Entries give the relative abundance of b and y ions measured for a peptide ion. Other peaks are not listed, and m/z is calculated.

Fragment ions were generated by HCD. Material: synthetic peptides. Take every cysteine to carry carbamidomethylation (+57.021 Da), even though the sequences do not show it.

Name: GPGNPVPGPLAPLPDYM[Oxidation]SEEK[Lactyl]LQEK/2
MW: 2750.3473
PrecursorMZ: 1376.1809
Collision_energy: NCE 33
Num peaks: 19
147.113 13 y1+
155.081 37 b2+
212.103 14 b3+
326.146 84 b4+
404.214 15 y3+
423.199 24 b5+
517.298 22 y4+
522.267 100 b6+
676.341 11 b8+
717.414 23 y5+
846.457 16 y6+
897.927 11 y14++
957.515 24 b11+
1062.531 25 y8+
1115.551 28 y19++
1167.652 18 b13+
1584.710 35 y12+
1794.847 39 y14+
1865.884 13 y15+

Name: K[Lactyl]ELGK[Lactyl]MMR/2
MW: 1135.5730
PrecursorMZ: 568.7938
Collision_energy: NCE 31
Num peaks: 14
175.119 64 y1+
306.159 10 y2+
330.166 46 b2+
347.672 3 y5++
404.214 5 y6++
437.200 15 y3+
443.250 9 b3+
481.738 3 b7++
500.271 8 b4+
637.316 6 y4+
694.337 66 y5+
700.388 7 b5+
807.422 100 y6+
936.464 39 y7+

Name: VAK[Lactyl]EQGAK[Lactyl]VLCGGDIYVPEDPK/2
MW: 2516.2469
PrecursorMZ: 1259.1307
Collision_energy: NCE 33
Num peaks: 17
147.113 6 y1+
244.166 67 y2+
359.193 7 y3+
371.229 20 b3+
500.271 5 b4+
585.288 100 y5+
628.330 2 b5+
684.356 9 y6+
685.352 10 b6+
756.389 7 b7+
847.420 8 y7+
956.505 9 b8+
960.504 4 y8+
966.990 3 b17++
1055.573 4 b9+
1075.531 2 y9+
1189.573 4 y11+

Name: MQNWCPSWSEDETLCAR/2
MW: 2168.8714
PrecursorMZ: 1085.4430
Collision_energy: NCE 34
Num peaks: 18
175.119 10 y1+
246.156 4 y2+
260.106 33 b2+
374.149 35 b3+
406.187 9 y3+
519.271 4 y4+
560.229 11 b4+
620.318 9 y5+
720.259 3 b5+
749.361 22 y6+
864.388 10 y7+
993.431 7 y8+
1080.463 26 y9+
1266.542 12 y10+
1353.574 11 y11+
1450.627 100 y12+
1610.657 19 y13+
1796.737 4 y14+

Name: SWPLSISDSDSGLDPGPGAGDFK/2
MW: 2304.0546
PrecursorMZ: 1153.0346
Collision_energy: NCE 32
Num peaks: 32
147.113 4 y1+
274.119 23 b2+
294.181 9 y2+
371.171 10 b3+
466.230 11 y4+
484.255 4 b4+
537.267 2 y5+
571.287 1 b5+
594.288 2 y6+
609.293 1 y13++
684.372 2 b6+
691.341 12 y7+
748.362 4 y8+
771.404 1 b7+
811.352 1 y17++
845.415 100 y9+
911.411 1 y19++
960.442 7 y10+
973.463 1 b9+
1016.479 15 y21++
1073.526 2 y11+
1130.548 1 y12+
1217.580 6 y13+
1232.543 1 b12+
1332.607 3 y14+
1419.639 7 y15+
1460.654 1 b14+
1534.666 3 y16+
1621.698 6 y17+
1734.782 2 y18+
1821.814 1 y19+
1934.898 1 y20+

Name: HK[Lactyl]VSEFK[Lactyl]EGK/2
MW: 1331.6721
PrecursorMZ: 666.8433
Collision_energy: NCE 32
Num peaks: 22
147.113 17 y1+
204.134 52 y2+
327.166 2 b5++
333.177 28 y3+
338.182 100 b2+
437.251 21 b3+
500.759 2 b7++
524.283 3 b4+
533.293 16 y4+
565.280 1 b8++
593.791 1 b9++
598.314 2 y9++
653.325 6 b5+
680.361 11 y5+
800.394 17 b6+
809.404 6 y6+
896.436 30 y7+
995.504 71 y8+
1000.510 27 b7+
1129.552 11 b8+
1186.574 2 b9+
1195.620 21 y9+

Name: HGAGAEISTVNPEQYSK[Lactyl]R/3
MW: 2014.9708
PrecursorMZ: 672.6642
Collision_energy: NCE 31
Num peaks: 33
175.119 72 y1+
195.088 13 b2+
262.117 6 b6++
266.125 3 b3+
318.659 24 b7++
323.146 4 b4+
362.175 10 b8++
375.235 9 y2+
394.183 15 b5+
441.719 1 y6++
462.233 5 b10++
462.267 18 y3+
490.246 55 y7++
523.226 76 b6+
547.267 6 y8++
567.781 1 b12++
625.330 38 y4+
632.302 6 b13++
636.310 34 b7+
723.342 18 b8+
753.389 46 y5+
824.390 26 b9+
847.423 1 y14++
882.432 28 y6+
923.458 11 b10+
939.963 4 y17++
979.484 100 y7+
1037.501 30 b11+
1093.527 50 y8+
1192.596 5 y9+
1293.643 1 y10+
1380.675 2 y11+
1493.759 2 y12+

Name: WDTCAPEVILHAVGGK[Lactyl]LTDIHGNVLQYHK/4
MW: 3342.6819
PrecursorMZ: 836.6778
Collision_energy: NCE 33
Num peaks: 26
147.113 33 y1+
284.172 51 y2+
302.114 68 b2+
403.161 32 b3+
447.235 28 y3+
548.288 44 y9++
575.294 12 y4+
604.830 21 y10++
688.378 30 y5+
901.489 13 y7+
904.161 70 y24+++
926.489 41 y16++
927.840 26 y25+++
958.510 90 y8+
966.492 18 b26+++
976.023 36 y17++
1011.542 60 y18++
1080.071 100 y19++
1095.569 53 y9+
1136.614 41 y20++
1193.156 14 y21++
1208.653 18 y10+
1323.680 13 y11+
1355.737 29 y24++
1424.728 36 y12+
1851.971 16 y16+

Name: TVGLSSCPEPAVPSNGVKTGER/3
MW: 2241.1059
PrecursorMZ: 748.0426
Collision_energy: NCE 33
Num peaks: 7
175.119 22 y1+
201.123 6 b2+
258.145 3 b3+
458.261 2 b5+
892.933 30 y17++
936.449 100 y18++
992.991 44 y19++

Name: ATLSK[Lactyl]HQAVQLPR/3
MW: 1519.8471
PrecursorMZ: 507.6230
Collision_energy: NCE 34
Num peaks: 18
173.092 35 b2+
175.119 17 y1+
272.172 45 y2+
373.208 31 b4+
385.256 30 y3+
474.772 74 y8++
513.314 71 y4+
574.830 26 y9++
612.383 48 y5+
618.346 77 y10++
674.888 63 y11++
683.420 76 y6+
725.412 35 y12++
811.478 100 y7+
838.442 4 b7+
909.479 9 b8+
948.537 74 y8+
1148.653 5 y9+

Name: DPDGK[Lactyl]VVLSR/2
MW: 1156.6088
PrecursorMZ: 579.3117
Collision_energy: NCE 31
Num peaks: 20
175.119 38 y1+
213.087 41 b2+
262.151 47 y2+
328.114 40 b3+
375.235 41 y3+
385.135 12 b4+
387.248 3 y6++
473.272 1 y8++
474.303 75 y4+
492.256 2 b9++
521.798 44 y9++
573.372 100 y5+
585.251 35 b5+
684.320 15 b6+
773.488 21 y6+
783.388 10 b7+
830.509 84 y7+
896.472 1 b8+
945.536 49 y8+
1042.589 7 y9+

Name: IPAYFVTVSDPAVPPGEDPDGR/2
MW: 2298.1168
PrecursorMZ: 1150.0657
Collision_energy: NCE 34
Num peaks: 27
175.119 4 y1+
211.144 8 b2+
232.140 53 y2+
282.181 14 b3+
347.167 1 y3+
444.220 100 y4+
445.245 4 b4+
559.247 6 y5+
592.313 9 b5+
688.290 1 y6+
691.381 6 b6+
745.311 5 y7+
792.429 3 b7+
842.364 7 y8+
891.497 2 b8+
939.417 79 y9+
1038.485 4 y10+
1093.556 4 b10+
1109.522 2 y11+
1206.575 80 y12+
1321.602 3 y13+
1408.634 9 y14+
1507.702 4 y15+
1608.750 7 y16+
1707.818 4 y17+
1854.887 2 y18+
1855.911 2 b18+

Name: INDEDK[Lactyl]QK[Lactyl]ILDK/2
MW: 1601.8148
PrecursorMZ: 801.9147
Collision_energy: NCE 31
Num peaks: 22
147.113 62 y1+
228.134 75 b2+
262.140 78 y2+
343.161 41 b3+
375.224 100 y3+
408.745 2 y6++
472.204 12 b4+
488.308 61 y4+
587.231 10 b5+
688.351 3 y10++
688.424 71 y5+
745.373 21 y11++
787.347 8 b6+
816.483 49 y6+
915.405 6 b7+
1016.599 24 y7+
1115.521 8 b8+
1131.626 32 y8+
1228.606 9 b9+
1260.668 22 y9+
1375.695 64 y10+
1489.738 22 y11+

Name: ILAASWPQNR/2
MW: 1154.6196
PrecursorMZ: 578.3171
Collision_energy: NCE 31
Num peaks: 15
175.119 58 y1+
227.175 70 b2+
289.162 2 y2+
298.213 54 b3+
350.680 10 y5++
369.250 12 b4+
417.220 6 y3+
456.282 2 b5+
514.273 100 y4+
521.775 11 y9++
700.353 31 y5+
787.385 43 y6+
858.422 48 y7+
929.459 82 y8+
1042.543 9 y9+